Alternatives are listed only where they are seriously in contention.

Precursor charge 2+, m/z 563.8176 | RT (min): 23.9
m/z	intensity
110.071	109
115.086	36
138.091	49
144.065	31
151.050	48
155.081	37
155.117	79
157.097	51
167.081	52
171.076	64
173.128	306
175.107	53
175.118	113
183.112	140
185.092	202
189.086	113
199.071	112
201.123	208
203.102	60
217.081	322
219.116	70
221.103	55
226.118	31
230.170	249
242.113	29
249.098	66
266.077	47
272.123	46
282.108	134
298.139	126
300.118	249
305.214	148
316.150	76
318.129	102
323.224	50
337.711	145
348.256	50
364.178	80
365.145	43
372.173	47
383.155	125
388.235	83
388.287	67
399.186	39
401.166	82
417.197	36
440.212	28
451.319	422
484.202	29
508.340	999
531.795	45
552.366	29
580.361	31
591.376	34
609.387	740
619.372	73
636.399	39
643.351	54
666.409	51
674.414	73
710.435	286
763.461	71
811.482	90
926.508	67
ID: VTDTTTGK(tmtpro)
Estimated probability: 0.99
PTMs: a TMTpro tag on K8 | Molecular formula: C41[13C]7H84N10[15N]2O18 | Precursor mass error: +0.4 ppm | Explained intensity: 65% | Bond coverage: 6 of 7 | Order not fixed by the main ion series: V1-T2
Fragment annotation:
110.071	109	?
115.086	36	?
138.091	49	?
144.065	31	?
151.050	48	?
155.081	37	?
155.117	79	?
157.097	51	?
167.081	52	?
171.076	64	?
173.128	306	a2
175.107	53	internal TT-CO
175.118	113	?
183.112	140	b2-H2O
185.092	202	internal TT-H2O
189.086	113	internal TD-CO
199.071	112	internal TD-H2O
201.123	208	b2
203.102	60	internal TT
217.081	322	internal TD
219.116	70	?
221.103	55	?
226.118	31	?
230.170	249	?
242.113	29	?
249.098	66	?
266.077	47	?
272.123	46	?
282.108	134	?
298.139	126	b3-H2O
300.118	249	internal TDT-H2O
305.214	148	cleaved tag
316.150	76	b3
318.129	102	internal TDT
323.224	50	?
337.711	145	?
348.256	50	?
364.178	80	?
365.145	43	?
372.173	47	?
383.155	125	?
388.235	83	?
388.287	67	?
399.186	39	b4-H2O
401.166	82	?
417.197	36	b4
440.212	28	?
451.319	422	y1
484.202	29	?
508.340	999	y2
531.795	45	?
552.366	29	?
580.361	31	?
591.376	34	y3-H2O
609.387	740	y3
619.372	73	?
636.399	39	?
643.351	54	?
666.409	51	?
674.414	73	?
710.435	286	y4
763.461	71	?
811.482	90	y5
926.508	67	y6

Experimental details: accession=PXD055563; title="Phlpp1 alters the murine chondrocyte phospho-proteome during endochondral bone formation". Source species: Mus musculus. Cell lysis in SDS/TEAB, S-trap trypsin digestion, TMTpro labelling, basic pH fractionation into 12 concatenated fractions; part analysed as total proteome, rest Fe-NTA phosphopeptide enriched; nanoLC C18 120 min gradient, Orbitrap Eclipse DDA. Sample conditions: material: chondrocytes; extract: total protein (unenriched); fraction: 12. enzyme=trypsin.